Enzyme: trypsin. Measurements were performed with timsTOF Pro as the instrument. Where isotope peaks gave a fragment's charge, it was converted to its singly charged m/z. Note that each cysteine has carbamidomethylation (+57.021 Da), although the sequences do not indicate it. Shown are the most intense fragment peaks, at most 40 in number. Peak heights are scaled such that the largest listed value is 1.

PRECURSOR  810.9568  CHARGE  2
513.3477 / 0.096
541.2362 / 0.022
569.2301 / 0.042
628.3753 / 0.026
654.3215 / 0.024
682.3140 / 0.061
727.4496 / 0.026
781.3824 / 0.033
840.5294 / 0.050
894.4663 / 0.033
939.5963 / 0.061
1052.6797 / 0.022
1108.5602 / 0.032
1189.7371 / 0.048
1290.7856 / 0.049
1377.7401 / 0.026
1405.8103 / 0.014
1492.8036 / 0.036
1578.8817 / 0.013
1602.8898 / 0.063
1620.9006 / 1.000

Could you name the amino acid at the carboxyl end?
That is lysine (K).

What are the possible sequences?
GGTDTHLVLVDLRPK
Chance of being right: 0.99
Not ruled out: none

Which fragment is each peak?
y4 (513.35); y5 (628.38); y6 (727.45); y7 (840.53); y8 (939.60); y9 (1052.68); y10 (1189.74); y11 (1290.79); y12 (1405.81); b6 (569.23); b7 (682.31); b8 (781.38); b9 (894.47); b11 (1108.56); b13 (1377.74); a6 (541.24); a7 (654.32); parent (1620.90)

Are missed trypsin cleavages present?
None.

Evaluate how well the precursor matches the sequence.
Error in ppm: -0.3 (calculated m/z 810.9570).